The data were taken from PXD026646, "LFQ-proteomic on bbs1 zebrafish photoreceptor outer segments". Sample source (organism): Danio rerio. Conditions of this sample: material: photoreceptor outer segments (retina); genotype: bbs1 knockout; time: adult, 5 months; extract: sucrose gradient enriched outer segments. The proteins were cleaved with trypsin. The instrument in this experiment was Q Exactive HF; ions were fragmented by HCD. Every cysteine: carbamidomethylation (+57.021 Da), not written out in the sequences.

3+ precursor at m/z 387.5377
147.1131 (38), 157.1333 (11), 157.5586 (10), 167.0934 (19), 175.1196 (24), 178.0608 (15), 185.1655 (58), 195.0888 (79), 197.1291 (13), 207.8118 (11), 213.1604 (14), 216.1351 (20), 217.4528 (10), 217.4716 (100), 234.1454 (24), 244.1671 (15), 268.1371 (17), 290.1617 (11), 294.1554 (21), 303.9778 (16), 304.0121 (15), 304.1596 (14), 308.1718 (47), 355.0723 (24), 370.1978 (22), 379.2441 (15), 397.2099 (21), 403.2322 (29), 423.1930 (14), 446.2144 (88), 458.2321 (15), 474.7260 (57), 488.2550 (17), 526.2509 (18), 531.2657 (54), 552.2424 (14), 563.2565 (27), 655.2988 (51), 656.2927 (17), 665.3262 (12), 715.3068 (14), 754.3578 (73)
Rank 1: VLGHVEEYSK - almost certain
PTMs: none
Chemical formula: C52H81N13O17
Calculated monoisotopic mass: 1159.5873 Da
Error: +3.4 ppm
Intensity explained: 58%
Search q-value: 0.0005
Order not fixed by the main ion series: none
Fragment ions: 147.1131 y1, 167.0934 GH-CO internal, 185.1655 a2, 195.0888 GH internal, 213.1604 b2, 216.1351 y2-H2O, 234.1454 y2, 294.1554 GHV internal, 308.1718 LGH internal, 397.2099 y3, 446.2144 y7^2, 474.7260 y8^2, 526.2509 y4, 531.2657 y9^2, 655.2988 y5, 754.3578 y6